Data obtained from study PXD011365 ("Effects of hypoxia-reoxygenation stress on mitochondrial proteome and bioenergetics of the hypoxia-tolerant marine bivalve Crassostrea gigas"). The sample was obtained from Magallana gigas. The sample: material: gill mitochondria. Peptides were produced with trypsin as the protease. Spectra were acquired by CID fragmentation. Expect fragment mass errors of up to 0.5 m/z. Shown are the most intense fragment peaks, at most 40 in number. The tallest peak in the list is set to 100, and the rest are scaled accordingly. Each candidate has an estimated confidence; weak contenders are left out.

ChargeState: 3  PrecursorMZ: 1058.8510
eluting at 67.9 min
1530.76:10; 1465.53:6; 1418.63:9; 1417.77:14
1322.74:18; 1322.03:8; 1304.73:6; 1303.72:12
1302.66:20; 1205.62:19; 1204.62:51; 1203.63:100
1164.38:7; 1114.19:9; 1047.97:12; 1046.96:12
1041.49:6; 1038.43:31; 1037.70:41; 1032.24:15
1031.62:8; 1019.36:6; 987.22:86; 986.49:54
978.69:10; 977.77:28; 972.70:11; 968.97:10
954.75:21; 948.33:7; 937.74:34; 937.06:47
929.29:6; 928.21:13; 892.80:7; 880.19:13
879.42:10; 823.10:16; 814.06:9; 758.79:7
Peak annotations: y(8) 948.33, y(11) 1203.63, y(12) 1302.66, y(13) 1417.77, y(14) 1530.76, y(24)++ 1322.03, b(15)++ 758.79, b(16)++ 823.10, b(17)++ 879.42, b(18)++ 937.06, b(19)++ 986.49, b(22)++ 1114.19, b(16)-H2O++ 814.06, y(11) iso1 1204.62, y(12) iso1 1303.72, y(13) iso1 1418.63
Putative peptide: STGTGKPM(ox)EITGTHTEIDVPSAVEMITEAR
Est. probability: 90%
Competing matches: n/a
Calculated monoisotopic mass: 3173.5220 Da | Precursor mass error: +2.9 ppm | Bonds covered: 7 of 29 | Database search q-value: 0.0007 | Stretches of unproven order: S1-K6, P7-T15, P20-A22, V23-R30